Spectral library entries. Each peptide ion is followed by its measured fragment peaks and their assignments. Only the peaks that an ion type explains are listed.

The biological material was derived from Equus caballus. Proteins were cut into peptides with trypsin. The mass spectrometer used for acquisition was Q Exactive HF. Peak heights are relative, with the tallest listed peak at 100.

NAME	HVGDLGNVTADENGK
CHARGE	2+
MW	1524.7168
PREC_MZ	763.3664
No. & Ion m/z & Abundance & Ion \\
1 & 130.0864 & 3 & y1-NH3 \\
2 & 147.1128 & 4 & y1 \\
3 & 172.0711 & 2 & internal GN \\
4 & 173.0924 & 2 & internal TA \\
5 & 186.1239 & 6 & y2-H2O \\
6 & 204.1344 & 18 & y2 \\
7 & 209.1399 & 100 & a2 \\
8 & 237.1348 & 45 & b2 \\
9 & 272.1243 & 2 & internal VGD \\
10 & 276.1454 & 4 & b3-H2O \\
11 & 294.1566 & 2 & b3 \\
12 & 301.1511 & 9 & y3-NH3 \\
13 & 318.1770 & 11 & y3 \\
14 & 409.1813 & 14 & b4 \\
15 & 429.2086 & 10 & y4-H2O \\
16 & 447.2195 & 7 & y4 \\
17 & 494.2720 & 2 & a5 \\
18 & 522.2679 & 2 & b5 \\
19 & 562.2462 & 12 & y5 \\
20 & 579.2866 & 2 & b6 \\
21 & 633.2845 & 11 & y6 \\
22 & 693.3312 & 8 & b7 \\
23 & 716.3124 & 2 & y7-H2O \\
24 & 734.3316 & 14 & y7 \\
25 & 792.3965 & 8 & b8 \\
26 & 833.3988 & 3 & y8 \\
27 & 875.4423 & 2 & b9-H2O \\
28 & 964.4761 & 2 & b10 \\
29 & 1004.4623 & 6 & y10 \\
30 & 1079.5049 & 7 & b11 \\
31 & 1117.5396 & 2 & y11 \\
32 & 1208.5457 & 2 & b12 \\
33 & 1272.5760 & 2 & y13-NH3 \\
34 & 1289.5969 & 17 & y13 \\
35 & 1388.6655 & 3 & y14 \\
ID confidence: 0.99

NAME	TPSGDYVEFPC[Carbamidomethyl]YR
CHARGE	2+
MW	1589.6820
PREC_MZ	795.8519
No. & Ion m/z & Abundance & Ion \\
1 & 133.0434 & 16 & imm. C(cam) \\
2 & 136.0761 & 100 & imm. Y \\
3 & 157.0977 & 7 & internal PS-CO \\
4 & 171.1134 & 21 & a2 \\
5 & 175.1197 & 9 & y1 \\
6 & 185.0930 & 7 & internal PS \\
7 & 199.1084 & 16 & b2 \\
8 & 224.1040 & 5 & internal PSG-H2O \\
9 & 242.1147 & 7 & internal PSG \\
10 & 258.0916 & 7 & internal PC[Carbamidomethyl] \\
11 & 260.0893 & 14 & internal SGD \\
12 & 268.1299 & 4 & b3-H2O \\
13 & 286.1388 & 4 & b3 \\
14 & 336.1187 & 4 & internal GDY \\
15 & 357.1417 & 26 & internal PSGD \\
16 & 421.1550 & 4 & internal PC[Carbamidomethyl]Y \\
17 & 458.1889 & 6 & b5 \\
18 & 473.2405 & 8 & internal VEFP \\
19 & 520.2072 & 5 & internal PSGDY \\
20 & 578.2419 & 15 & y4-NH3 \\
21 & 595.2691 & 42 & y4 \\
22 & 742.3359 & 31 & y5 \\
23 & 854.3511 & 5 & y6-NH3 \\
24 & 871.3752 & 33 & y6 \\
25 & 970.4463 & 37 & y7 \\
26 & 1133.5045 & 24 & y8 \\
27 & 1248.5349 & 6 & y9 \\
28 & 1305.5538 & 18 & y10 \\
29 & 1392.5914 & 32 & y11 \\
ID confidence: 0.99

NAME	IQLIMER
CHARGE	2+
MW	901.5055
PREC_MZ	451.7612
No. & Ion m/z & Abundance & Ion \\
1 & 157.1093 & 4 & y1-H2O \\
2 & 158.0929 & 24 & y1-NH3 \\
3 & 175.1195 & 97 & y1 \\
4 & 225.1241 & 18 & b2-NH3 \\
5 & 242.1504 & 30 & b2 \\
6 & 287.1360 & 18 & y2-NH3 \\
7 & 304.1621 & 7 & y2 \\
8 & 355.2344 & 6 & b3 \\
9 & 418.1760 & 9 & y3-NH3 \\
10 & 435.2020 & 32 & y3 \\
11 & 548.2870 & 46 & y4 \\
12 & 661.3712 & 100 & y5 \\
13 & 772.4035 & 16 & y6-NH3 \\
14 & 789.4313 & 26 & y6 \\
ID confidence: 0.98

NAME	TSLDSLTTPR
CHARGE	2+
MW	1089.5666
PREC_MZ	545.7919
No. & Ion m/z & Abundance & Ion \\
1 & 161.0925 & 69 & a2 \\
2 & 171.0768 & 44 & b2-H2O \\
3 & 173.1289 & 41 & internal SL-CO \\
4 & 175.1195 & 51 & y1 \\
5 & 183.1132 & 9 & internal SL-H2O \\
6 & 189.0874 & 21 & b2 \\
7 & 201.1238 & 18 & internal SL \\
8 & 229.1194 & 13 & internal LD \\
9 & 255.1455 & 36 & y2-NH3 \\
10 & 272.1725 & 13 & y2 \\
11 & 284.1606 & 12 & b3-H2O \\
12 & 474.2672 & 54 & y4 \\
13 & 587.3523 & 21 & y5 \\
14 & 674.3837 & 94 & y6 \\
15 & 771.3984 & 13 & y7-H2O \\
16 & 789.4120 & 100 & y7 \\
17 & 902.4948 & 39 & y8 \\
ID confidence: 0.99

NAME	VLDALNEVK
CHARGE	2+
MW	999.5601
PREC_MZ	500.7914
No. & Ion m/z & Abundance & Ion \\
1 & 130.0864 & 21 & y1-NH3 \\
2 & 147.1133 & 25 & y1 \\
3 & 185.1652 & 100 & a2 \\
4 & 213.1602 & 13 & b2 \\
5 & 246.1820 & 12 & y2 \\
6 & 300.1557 & 20 & internal LDA \\
7 & 328.1861 & 4 & b3 \\
8 & 357.1785 & 4 & internal LNE \\
9 & 357.2139 & 5 & y3-H2O \\
10 & 375.2235 & 5 & y3 \\
11 & 428.2149 & 6 & internal ALNE \\
12 & 489.2673 & 17 & y4 \\
13 & 602.3536 & 4 & y5 \\
14 & 673.3896 & 22 & y6 \\
15 & 771.3940 & 5 & y7-NH3 \\
16 & 788.4169 & 45 & y7 \\
17 & 901.4935 & 14 & y8 \\
ID confidence: 0.90

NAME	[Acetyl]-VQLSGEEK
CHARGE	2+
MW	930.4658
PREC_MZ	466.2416
No. & Ion m/z & Abundance & Ion \\
1 & 130.0868 & 36 & y1-NH3 \\
2 & 142.0869 & 60 & b1 \\
3 & 145.0615 & 3 & internal SG \\
4 & 147.1134 & 46 & y1 \\
5 & 159.0770 & 4 & internal GE-CO \\
6 & 173.1293 & 6 & internal LS-CO \\
7 & 187.0722 & 11 & internal GE \\
8 & 201.1242 & 11 & internal LS \\
9 & 241.0830 & 5 & internal EE-H2O \\
10 & 242.1506 & 11 & a2 \\
11 & 256.0932 & 3 & internal SGE-H2O \\
12 & 258.1457 & 52 & y2-H2O \\
13 & 259.0930 & 7 & internal EE \\
14 & 270.1459 & 48 & b2 \\
15 & 274.1039 & 32 & internal SGE \\
16 & 276.1559 & 47 & y2 \\
17 & 316.1153 & 6 & internal GEE \\
18 & 386.6972 & 4 & y7-H2O++ \\
19 & 387.1881 & 27 & y3-H2O \\
20 & 403.1469 & 12 & internal SGEE \\
21 & 405.1985 & 4 & y3 \\
22 & 462.2212 & 42 & y4 \\
23 & 531.2411 & 6 & y5-H2O \\
24 & 549.2535 & 100 & y5 \\
25 & 644.3323 & 4 & y6-H2O \\
26 & 662.3375 & 55 & y6 \\
27 & 772.3830 & 11 & y7-H2O \\
28 & 773.3690 & 30 & y7-NH3 \\
29 & 790.3974 & 6 & y7 \\
ID confidence: 0.99